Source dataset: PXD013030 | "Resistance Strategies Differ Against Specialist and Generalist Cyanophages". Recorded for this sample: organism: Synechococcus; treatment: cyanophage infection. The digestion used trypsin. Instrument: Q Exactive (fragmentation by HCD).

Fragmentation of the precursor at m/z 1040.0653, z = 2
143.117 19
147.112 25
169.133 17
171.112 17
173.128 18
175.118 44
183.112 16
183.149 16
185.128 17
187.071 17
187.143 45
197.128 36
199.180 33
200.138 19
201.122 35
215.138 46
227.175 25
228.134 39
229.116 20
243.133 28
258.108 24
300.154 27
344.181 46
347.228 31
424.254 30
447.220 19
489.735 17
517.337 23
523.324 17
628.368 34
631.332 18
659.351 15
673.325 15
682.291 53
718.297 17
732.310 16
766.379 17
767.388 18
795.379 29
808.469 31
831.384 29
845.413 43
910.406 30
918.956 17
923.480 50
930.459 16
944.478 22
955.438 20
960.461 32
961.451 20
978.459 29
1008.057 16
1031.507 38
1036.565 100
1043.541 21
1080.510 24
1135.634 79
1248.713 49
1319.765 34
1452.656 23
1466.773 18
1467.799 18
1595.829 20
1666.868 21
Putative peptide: LLGEAEM(ox)ALVLDYQGLSIK (confidence 0.90)
Mods: oxidation on M7 | Elemental formula: C93H155N21O30S | Calculated monoisotopic mass: 2078.0969 Da | Explained intensity: 38% | Neutral mass: 2078.116 Da | Order not fixed by the main ion series: G3-E4, E6-M7, D12-Q14, G15-L16, S17-I18
Matched peaks:
143.117 19 n/a
147.112 25 y1
169.133 17 n/a
171.112 17 n/a
173.128 18 n/a
175.118 44 n/a
183.112 16 n/a
183.149 16 n/a
185.128 17 n/a
187.071 17 n/a
187.143 45 n/a
197.128 36 n/a
199.180 33 a2
200.138 19 n/a
201.122 35 n/a
215.138 46 n/a
227.175 25 b2
228.134 39 n/a
229.116 20 n/a
243.133 28 n/a
258.108 24 int(GEA)
300.154 27 int(LGE)
344.181 46 n/a
347.228 31 y3
424.254 30 n/a
447.220 19 n/a
489.735 17 n/a
517.337 23 y5
523.324 17 n/a
628.368 34 y6-NH3
631.332 18 n/a
659.351 15 n/a
673.325 15 n/a
682.291 53 n/a
718.297 17 n/a
732.310 16 n/a
766.379 17 n/a
767.388 18 b8-CH4SO
795.379 29 n/a
808.469 31 n/a
831.384 29 b8
845.413 43 n/a
910.406 30 n/a
918.956 17 n/a
923.480 50 y8
930.459 16 n/a
944.478 22 b9
955.438 20 n/a
960.461 32 n/a
961.451 20 n/a
978.459 29 n/a
1008.057 16 prec-CH4SO^2
1031.507 38 n/a
1036.565 100 y9
1043.541 21 b10
1080.510 24 n/a
1135.634 79 y10
1248.713 49 y11
1319.765 34 y12
1452.656 23 n/a
1466.773 18 n/a
1467.799 18 n/a
1595.829 20 y14
1666.868 21 y15